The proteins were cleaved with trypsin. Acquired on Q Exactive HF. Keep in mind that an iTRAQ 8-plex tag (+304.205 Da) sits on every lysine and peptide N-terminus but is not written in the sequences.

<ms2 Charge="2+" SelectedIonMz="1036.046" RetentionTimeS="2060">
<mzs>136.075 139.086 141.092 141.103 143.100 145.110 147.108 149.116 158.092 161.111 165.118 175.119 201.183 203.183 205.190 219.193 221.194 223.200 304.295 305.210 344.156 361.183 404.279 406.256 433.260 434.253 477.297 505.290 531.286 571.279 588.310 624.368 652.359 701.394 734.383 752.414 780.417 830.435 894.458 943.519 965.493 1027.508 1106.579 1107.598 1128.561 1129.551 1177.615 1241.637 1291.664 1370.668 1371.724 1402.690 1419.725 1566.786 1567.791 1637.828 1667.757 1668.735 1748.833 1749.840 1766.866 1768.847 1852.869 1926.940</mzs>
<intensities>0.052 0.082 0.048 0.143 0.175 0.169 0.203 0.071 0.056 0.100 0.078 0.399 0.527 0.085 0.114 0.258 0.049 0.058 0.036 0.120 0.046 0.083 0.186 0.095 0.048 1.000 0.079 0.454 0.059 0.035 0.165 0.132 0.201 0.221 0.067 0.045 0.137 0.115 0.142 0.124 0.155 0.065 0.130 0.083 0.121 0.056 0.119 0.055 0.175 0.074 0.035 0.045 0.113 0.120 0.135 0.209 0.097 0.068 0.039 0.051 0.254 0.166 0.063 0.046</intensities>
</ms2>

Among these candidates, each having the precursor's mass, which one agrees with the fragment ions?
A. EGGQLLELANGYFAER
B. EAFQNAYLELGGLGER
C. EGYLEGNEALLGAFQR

Answer: B

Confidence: 0.99
Interpreted peaks:
434.25: b(1)
505.29: b(2)
175.12: y(1)
701.39: y(7)
1637.83: y(15)
652.36: b(3)
1291.66: y(12)
588.31: y(6)
965.49: b(6)
894.46: b(5)
780.42: b(4)
1567.79: y(14)+i
624.37: a(3)
1106.58: y(10)
943.52: y(9)
1128.56: b(7)
1566.79: y(14)
305.21: whole tag
1177.62: y(11)
830.44: y(8)
1419.73: y(13)
406.26: a(1)
361.18: y(3)
477.30: a(2)
1370.67: b(9)
531.29: y(5)
158.09: y(1)-NH3
1241.64: b(8)
136.08: imm Y
344.16: y(3)-NH3
1402.69: y(13)-NH3
571.28: y(6)-NH3